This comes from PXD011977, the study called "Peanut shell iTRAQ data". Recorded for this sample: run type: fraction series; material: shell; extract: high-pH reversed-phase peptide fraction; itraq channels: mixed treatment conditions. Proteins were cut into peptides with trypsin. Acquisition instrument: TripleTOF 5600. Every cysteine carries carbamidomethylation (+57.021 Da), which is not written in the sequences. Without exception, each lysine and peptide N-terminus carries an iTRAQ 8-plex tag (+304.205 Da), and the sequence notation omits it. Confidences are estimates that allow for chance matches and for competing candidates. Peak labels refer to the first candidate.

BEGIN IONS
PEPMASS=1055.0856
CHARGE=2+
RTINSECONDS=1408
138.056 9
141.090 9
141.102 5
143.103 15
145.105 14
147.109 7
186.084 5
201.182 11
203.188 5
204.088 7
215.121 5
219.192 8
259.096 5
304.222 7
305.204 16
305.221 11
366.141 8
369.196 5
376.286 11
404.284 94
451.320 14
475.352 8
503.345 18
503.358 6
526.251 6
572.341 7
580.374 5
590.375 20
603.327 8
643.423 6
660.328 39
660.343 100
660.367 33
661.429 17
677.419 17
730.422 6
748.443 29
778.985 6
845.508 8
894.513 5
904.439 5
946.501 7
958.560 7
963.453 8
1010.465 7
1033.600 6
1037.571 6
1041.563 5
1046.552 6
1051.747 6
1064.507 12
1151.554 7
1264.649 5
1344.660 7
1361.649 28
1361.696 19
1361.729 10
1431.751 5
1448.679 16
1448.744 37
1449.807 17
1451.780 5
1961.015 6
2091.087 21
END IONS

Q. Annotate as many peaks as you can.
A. 376.286 -> a1, 404.284 -> b1, 475.352 -> a2, 503.345 -> b2, 590.375 -> b3, 603.327 -> y5, 660.343 -> y6, 661.429 -> b4, 748.443 -> b5, 845.508 -> b6, 963.453 -> y9, 1046.552 -> precursor-NH3(2+), 1064.507 -> y10, 1151.554 -> y11, 1344.660 -> y13-NH3, 1361.649 -> y13, 1431.751 -> b12-H2O, 1448.679 -> y14

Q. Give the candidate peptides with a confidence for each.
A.
* VVSASPLSTTSDGPPSFR | secure, 99%

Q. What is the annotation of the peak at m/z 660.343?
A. Assignment for m/z 660.343: y6, i.e. the last 6 residues (GPPSFR), charge 1+.